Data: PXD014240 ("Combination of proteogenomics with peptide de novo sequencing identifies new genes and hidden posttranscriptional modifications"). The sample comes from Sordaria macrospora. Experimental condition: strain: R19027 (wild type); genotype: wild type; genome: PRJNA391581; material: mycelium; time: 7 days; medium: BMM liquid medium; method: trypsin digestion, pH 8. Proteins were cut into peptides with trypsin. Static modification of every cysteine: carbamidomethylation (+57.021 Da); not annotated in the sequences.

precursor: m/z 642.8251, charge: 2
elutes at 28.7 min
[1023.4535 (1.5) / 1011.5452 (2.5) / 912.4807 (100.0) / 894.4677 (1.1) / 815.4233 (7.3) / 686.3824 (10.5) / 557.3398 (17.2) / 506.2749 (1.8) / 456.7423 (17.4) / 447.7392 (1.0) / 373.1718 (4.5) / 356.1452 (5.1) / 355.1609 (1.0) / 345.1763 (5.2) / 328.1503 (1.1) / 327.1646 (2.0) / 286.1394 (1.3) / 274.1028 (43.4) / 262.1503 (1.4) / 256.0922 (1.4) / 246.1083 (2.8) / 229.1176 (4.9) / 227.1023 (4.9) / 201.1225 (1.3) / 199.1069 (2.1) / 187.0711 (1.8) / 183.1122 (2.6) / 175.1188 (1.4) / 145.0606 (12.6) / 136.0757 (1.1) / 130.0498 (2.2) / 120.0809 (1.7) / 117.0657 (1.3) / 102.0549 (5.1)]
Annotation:
  102.05 immonium E
  117.07 a2
  145.06 b2
  175.12 y1
  187.07 int. GE
  199.11 int. PE-CO
  201.12 int. EV-CO
  227.10 int. PE
  229.12 int. EV
  246.11 a3
  256.09 b3-H2O
  262.15 y2
  274.10 b3
  286.14 int. GEV
  345.18 a4
  355.16 b4-H2O
  356.15 int. PEE
  373.17 b4
  447.74 y8-H2O²⁺
  456.74 y8²⁺
  506.27 y9²⁺
  557.34 y5
  686.38 y6
  815.42 y7
  894.47 y8-H2O
  912.48 y8
  1011.55 y9
Peptide: SGEVPEEPVVSR
Reliability: very high, 99%
Runners-up: none
Molecular formula: C54H89N15O21
Theoretical neutral mass: 1283.6357 Da
Precursor mass error: -0.1 ppm
Intensity explained: 96%
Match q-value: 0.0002
From protein: Pre-mRNA-processing factor 19 (SMACR_02058, A0A8S8ZQC8)
Species: Sordaria macrospora
Precursor neutral mass: 1283.636 Da
Cleavage: one end was not made by the enzyme
Order taken from the database: S1-G2, P8-V10